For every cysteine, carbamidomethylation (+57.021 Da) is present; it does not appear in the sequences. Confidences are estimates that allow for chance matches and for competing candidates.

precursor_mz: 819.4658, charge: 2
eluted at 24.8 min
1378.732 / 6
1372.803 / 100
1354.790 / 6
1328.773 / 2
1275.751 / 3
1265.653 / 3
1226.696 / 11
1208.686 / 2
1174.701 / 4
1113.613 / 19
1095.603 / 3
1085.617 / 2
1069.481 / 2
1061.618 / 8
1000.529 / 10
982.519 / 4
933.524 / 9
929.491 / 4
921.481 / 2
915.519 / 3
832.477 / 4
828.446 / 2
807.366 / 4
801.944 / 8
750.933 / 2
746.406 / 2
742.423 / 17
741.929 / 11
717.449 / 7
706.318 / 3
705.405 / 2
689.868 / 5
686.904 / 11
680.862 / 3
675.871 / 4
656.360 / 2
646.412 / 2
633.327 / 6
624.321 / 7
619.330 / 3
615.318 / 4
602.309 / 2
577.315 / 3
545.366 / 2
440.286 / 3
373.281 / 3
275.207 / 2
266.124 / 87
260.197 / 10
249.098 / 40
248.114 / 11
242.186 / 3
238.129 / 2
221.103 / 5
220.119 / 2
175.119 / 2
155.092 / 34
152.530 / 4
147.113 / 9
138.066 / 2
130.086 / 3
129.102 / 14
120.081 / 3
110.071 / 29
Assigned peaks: 147.113: y(1), 260.197: y(2), 373.281: y(3), 545.366: y(5), 646.412: y(6), 717.449: y(7), 832.477: y(8), 933.524: y(9), 1061.618: y(10), 1174.701: y(11), 1275.751: y(12), 1372.803: y(13), 686.904: y(13)++, 750.933: y(14)++, 266.124: b(2), 705.405: b(6), 921.481: b(8), 1265.653: b(12), 633.327: b(12)++, 1378.732: b(13), 689.868: b(13)++, 746.406: b(14)++, 129.102: y(1)-H2O, 130.086: y(1)-NH3, 242.186: y(2)-H2O, 915.519: y(9)-H2O, 1354.790: y(13)-H2O, 741.929: y(14)-H2O++, 742.423: y(14)-NH3++, 248.114: b(2)-H2O, 249.098: b(2)-NH3, 624.321: b(12)-H2O++, 680.862: b(13)-H2O++, 238.129: a(2), 440.286: int(PTLK), 656.360: int(PTLKTD), 110.071: imm. H
Candidates, best first:
1) HQPTLKTDATTAIIK 0.99
Modifications: none | Chemical formula: C72H124N20O23 | Monoisotopic mass: 1636.9148 Da | Mass error: +1.4 ppm | Cleavages seen: 13 of 14 | Protein: E3 ubiquitin-protein ligase HUWE1 (HUWE1, Q7Z6Z7) | Measured neutral mass: 1636.917 Da

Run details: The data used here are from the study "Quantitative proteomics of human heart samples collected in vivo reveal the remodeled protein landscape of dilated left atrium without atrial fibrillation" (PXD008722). Derived from Homo sapiens. Experimental condition: material: right atrium biopsy; clinical group: mitral valve regurgitation; fraction: 2. For digestion, trypsin was used. The mass spectrometer used was Q Exactive, with HCD as the fragmentation method.